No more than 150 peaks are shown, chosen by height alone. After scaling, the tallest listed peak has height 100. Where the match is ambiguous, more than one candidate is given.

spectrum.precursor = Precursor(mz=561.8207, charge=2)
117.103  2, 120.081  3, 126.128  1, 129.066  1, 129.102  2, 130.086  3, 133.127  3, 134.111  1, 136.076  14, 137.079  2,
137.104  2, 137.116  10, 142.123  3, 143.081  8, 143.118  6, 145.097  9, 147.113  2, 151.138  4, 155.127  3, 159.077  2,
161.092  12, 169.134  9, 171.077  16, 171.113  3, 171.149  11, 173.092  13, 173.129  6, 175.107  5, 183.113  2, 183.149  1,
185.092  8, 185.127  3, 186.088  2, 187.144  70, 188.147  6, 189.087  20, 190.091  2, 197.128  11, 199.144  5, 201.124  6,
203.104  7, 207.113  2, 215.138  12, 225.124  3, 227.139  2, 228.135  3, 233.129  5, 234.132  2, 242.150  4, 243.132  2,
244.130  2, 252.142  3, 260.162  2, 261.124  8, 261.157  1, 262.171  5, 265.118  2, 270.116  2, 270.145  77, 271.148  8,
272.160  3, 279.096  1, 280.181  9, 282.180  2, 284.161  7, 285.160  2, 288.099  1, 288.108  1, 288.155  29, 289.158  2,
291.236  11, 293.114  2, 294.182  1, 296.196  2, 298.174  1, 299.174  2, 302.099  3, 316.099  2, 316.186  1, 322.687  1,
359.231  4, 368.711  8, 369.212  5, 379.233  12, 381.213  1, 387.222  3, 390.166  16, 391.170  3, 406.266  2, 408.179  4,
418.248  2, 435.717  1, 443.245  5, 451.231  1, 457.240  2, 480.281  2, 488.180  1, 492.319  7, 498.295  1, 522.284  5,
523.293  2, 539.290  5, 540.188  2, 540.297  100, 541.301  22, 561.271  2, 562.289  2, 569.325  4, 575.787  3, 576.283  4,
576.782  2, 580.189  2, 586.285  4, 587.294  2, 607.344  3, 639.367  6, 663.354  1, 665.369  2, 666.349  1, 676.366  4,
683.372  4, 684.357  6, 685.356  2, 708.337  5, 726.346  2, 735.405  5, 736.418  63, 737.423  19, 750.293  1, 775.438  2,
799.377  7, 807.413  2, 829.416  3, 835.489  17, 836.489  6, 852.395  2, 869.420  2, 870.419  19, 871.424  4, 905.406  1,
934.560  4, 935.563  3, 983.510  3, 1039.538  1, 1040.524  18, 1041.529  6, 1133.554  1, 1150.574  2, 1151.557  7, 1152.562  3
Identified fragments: 151.138 y1 +K[Label:2H(4)]; 280.181 y2 +E; 443.245 y3 +Y; 540.297 y4 +P; 639.367 y5 +V; 736.418 y6 +P; 368.711 y6++; 835.489 y7 +V; 418.248 y7++; 934.560 y8 +V; 189.087 b2 +ST; 288.155 b3 +V; 387.222 b4 +V; 133.127 y1-H2O; 134.111 y1-NH3; 262.171 y2-H2O; 522.284 y4-H2O; 171.077 b2-H2O; 270.145 b3-H2O; 161.092 a2; 260.162 a3; 359.231 a4; 169.134 internal-VP-CO; 171.149 internal-VV-CO; 173.129 internal-TV-CO; 183.113 internal-TV-H2O; 197.128 internal-VP; 199.144 internal-VV; 201.124 internal-TV; 233.129 internal-PY-CO; 261.124 internal-PY; 265.118 internal-YE-CO; 293.114 internal-YE; 294.182 internal-PVP; 296.196 internal-VVP; 390.166 internal-PYE; 586.285 internal-PVPYE; 136.076 immonium Y; 137.079 immonium Y isotope; 190.091 b2 isotope; 234.132 internal-PY-CO isotope; 271.148 b3-H2O isotope; 289.158 b3 isotope; 369.212 y6++ isotope; 391.170 internal-PYE isotope; 541.301 y4 isotope; 587.294 internal-PVPYE isotope; 737.423 y6 isotope; 836.489 y7 isotope; 935.563 y8 isotope
Candidate sequences:
1. STVVPVPYEK[Label:2H(4)]	0.99
Calculated mass: 1121.6270 Da | Error: -0.2 ppm | Intensity explained: 57% | Bond coverage: 8 of 9 | Neutral mass: 1121.627 Da

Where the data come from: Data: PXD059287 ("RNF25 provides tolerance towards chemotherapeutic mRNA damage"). Organism: Homo sapiens. Experimental condition: strain: HAP1; material: cells; dose: 5 µM; time: 4 hours; extract: diGly (ubiquitin remnant) peptide enrichment. Enzymatic digestion was performed using trypsin. Data were collected with HCD fragmentation on Q Exactive Plus.